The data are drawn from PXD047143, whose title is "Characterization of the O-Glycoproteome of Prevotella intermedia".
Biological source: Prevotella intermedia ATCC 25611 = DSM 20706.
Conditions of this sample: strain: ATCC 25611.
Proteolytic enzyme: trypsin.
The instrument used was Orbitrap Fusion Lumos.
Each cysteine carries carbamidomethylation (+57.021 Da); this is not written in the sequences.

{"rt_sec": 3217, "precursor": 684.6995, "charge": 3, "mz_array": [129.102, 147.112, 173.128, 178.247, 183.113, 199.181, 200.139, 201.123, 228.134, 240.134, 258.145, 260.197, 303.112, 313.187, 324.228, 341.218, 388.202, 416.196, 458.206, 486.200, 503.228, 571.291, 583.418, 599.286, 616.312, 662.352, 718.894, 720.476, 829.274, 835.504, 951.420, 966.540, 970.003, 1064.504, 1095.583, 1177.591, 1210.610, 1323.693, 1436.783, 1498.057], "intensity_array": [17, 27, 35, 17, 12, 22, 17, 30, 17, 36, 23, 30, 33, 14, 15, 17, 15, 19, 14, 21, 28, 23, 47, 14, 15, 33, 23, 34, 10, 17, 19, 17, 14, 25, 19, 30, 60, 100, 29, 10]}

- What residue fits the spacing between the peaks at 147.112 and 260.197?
  The gap comes to 113.085. The residue that fits is leucine or isoleucine (L/I), residue mass 113.084.

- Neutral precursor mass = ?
  2051.077 Da. Working: subtract the proton mass 1.00728 from the m/z, then multiply by 3.

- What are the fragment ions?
  147.112 y1, 260.197 y2, 583.418 y5, 720.476 y6, 835.504 y7, 966.540 y8, 1095.583 y9, 1210.610 y10, 1323.693 y11, 662.352 y11++, 1436.783 y12, 718.894 y12++, 970.003 y17++, 201.123 b2, 258.145 b3, 503.228 b5, 616.312 b6, 129.102 y1-H2O, 183.113 b2-H2O, 240.134 b3-H2O, 486.200 b5-NH3, 599.286 b6-NH3, 173.128 a2, 200.139 NL-CO internal, 228.134 NL internal, 303.112 GMN internal, 324.228 PLI internal, 341.218 NLI internal, 416.196 GMNL internal

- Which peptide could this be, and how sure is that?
  #1 LSGMNLIIDEMDHPLIIK	very high

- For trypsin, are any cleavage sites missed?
  Zero.